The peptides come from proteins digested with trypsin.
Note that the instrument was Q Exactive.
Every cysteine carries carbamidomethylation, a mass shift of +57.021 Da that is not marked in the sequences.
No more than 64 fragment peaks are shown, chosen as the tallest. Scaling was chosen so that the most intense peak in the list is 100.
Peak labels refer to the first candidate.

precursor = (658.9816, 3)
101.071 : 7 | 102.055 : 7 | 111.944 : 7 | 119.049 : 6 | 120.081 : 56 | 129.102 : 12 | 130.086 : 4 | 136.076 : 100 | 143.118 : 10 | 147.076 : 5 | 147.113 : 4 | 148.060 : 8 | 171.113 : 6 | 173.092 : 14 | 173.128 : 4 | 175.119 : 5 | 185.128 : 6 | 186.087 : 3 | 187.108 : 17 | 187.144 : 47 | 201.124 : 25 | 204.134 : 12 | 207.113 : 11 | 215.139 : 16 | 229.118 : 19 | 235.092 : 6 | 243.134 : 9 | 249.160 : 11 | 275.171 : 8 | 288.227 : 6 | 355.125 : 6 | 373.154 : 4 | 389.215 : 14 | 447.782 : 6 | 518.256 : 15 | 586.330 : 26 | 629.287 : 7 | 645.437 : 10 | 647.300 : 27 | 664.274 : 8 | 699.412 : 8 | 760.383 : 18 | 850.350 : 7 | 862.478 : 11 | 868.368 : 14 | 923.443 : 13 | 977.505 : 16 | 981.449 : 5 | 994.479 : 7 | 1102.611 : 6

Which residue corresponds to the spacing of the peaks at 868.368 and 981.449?
The gap amounts to 113.081; the matching residue is leucine or isoleucine (L/I) at residue mass 113.084.

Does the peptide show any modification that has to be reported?
Yes, this peptide has oxidation on M5.

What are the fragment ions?
147.11	y1 +K
204.13	y2 +G
275.17	y3 +A
389.22	y4 +N
518.26	y5 +E
647.30	y6 +E
760.38	y7 +L
923.44	y8 +Y
994.48	y9 +A
664.27	b7
868.37	b9 +FG
981.45	b10 +L
129.10	y1-H2O
130.09	y1-NH3
187.11	y2-NH3
629.29	y6-H2O
850.35	b9-H2O
143.12	internal GL-CO
171.11	internal GL
185.13	internal LA
186.09	internal NA
215.14	internal LE-CO
243.13	internal LE
373.15	internal PGAM[+15.9949]
102.06	imm. E
120.08	imm. F
136.08	imm. Y

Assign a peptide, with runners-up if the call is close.
SPGAM[+15.9949]GFFGLAYLEENAGK - 98%

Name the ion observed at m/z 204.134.
Ion: y2. m/z: 204.134. Corresponds to the last 2 residues (GK), charge 1+.

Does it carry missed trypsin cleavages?
Zero.

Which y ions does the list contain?
y1, y2, y3, y4, y5, y6, y7, y8 and y9.